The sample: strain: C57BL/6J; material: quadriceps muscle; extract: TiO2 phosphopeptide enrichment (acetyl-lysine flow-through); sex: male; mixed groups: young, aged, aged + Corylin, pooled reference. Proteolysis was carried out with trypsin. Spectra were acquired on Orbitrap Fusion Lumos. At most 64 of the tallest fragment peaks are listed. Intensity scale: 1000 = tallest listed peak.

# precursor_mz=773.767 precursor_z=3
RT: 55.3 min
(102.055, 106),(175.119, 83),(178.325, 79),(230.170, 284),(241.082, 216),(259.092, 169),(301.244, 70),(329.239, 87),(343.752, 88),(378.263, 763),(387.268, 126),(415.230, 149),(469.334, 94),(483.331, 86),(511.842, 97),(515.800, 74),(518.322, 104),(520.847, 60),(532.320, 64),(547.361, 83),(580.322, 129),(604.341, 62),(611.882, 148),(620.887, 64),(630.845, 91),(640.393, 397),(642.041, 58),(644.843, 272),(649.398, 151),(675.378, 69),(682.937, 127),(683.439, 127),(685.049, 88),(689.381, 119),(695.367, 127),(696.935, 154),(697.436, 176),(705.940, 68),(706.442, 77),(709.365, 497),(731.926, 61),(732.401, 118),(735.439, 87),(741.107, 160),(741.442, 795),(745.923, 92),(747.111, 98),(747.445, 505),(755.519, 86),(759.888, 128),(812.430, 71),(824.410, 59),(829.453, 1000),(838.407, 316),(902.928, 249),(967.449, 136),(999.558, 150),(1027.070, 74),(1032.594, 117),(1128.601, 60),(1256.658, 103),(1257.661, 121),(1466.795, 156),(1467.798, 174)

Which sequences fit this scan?
[TMT6plex]-VK[TMT6plex]S[Phospho]PLGAEGIPGATAGLSR, probability 99%

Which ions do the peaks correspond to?
175.119 is y1+ | 604.341 is y6+ | 675.378 is y7+ | 732.401 is y8+ | 829.453 is y9+ | 415.230 is y9++ | 999.558 is y11+ | 1128.601 is y12+ | 1256.658 is y14+ | 1466.795 is y16+ | 329.239 is b1+ | 343.752 is b2++ | 532.320 is b5++ | 689.381 is b9++ | 745.923 is b10++ | 812.430 is y9-NH3+ | 755.519 is b3-H3PO4+ | 378.263 is b3-H3PO4++ | 483.331 is b5-H3PO4++ | 511.842 is b6-H3PO4++ | 547.361 is b7-H3PO4++ | 611.882 is b8-H3PO4++ | 640.393 is b9-H3PO4++ | 696.935 is b10-H3PO4++ | 301.244 is a1+ | 741.107 is prec-H3PO4+++ | 102.055 is E immonium | 230.170 is cleaved tag | 697.436 is b10-H3PO4++ 13C | 1257.661 is y14+ 13C | 1467.798 is y16+ 13C

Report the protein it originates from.
Myosin XVIIIb (Myo18b, E9PV66), residues 2347 to 2365.

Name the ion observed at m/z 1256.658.
m/z 1256.658, ion y14+, the last 14 residues (GAEGIPGATAGLSR), charge 1+.

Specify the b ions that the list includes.
b1, b2, b5, b9 and b10.